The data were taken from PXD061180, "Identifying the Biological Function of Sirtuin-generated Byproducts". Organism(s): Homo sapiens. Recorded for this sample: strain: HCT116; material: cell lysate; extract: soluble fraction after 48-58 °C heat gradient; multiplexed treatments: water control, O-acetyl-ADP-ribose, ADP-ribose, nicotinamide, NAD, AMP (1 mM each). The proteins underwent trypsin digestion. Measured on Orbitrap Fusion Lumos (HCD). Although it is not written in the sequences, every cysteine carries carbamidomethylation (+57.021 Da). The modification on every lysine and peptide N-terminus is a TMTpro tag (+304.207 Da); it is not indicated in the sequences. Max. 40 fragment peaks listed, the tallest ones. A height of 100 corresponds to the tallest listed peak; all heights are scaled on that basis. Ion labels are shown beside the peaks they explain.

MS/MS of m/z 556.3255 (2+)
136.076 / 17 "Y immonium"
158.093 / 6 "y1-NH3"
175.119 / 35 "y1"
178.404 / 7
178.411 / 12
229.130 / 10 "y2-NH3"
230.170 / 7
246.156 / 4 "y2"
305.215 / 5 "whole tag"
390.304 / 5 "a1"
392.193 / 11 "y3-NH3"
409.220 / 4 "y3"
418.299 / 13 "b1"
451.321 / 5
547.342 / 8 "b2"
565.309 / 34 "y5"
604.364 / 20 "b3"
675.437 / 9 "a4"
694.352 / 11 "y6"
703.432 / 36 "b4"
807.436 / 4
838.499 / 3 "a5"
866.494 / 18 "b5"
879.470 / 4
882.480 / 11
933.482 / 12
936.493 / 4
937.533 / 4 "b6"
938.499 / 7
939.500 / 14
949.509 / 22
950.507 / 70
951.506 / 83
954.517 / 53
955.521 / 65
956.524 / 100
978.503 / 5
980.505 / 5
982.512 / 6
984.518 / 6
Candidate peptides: {"IEGVYAR": "99%"}
Modified residues: only the fixed ones; Calculated monoisotopic mass: 1110.6358 Da; Precursor mass error: +0.6 ppm; Explained intensity: 34%; Bond coverage: 6 of 6; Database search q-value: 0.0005; From protein: Large ribosomal subunit protein eL33 (RPL35A, P18077); Location: 30-36; Observed mass: 1110.636 Da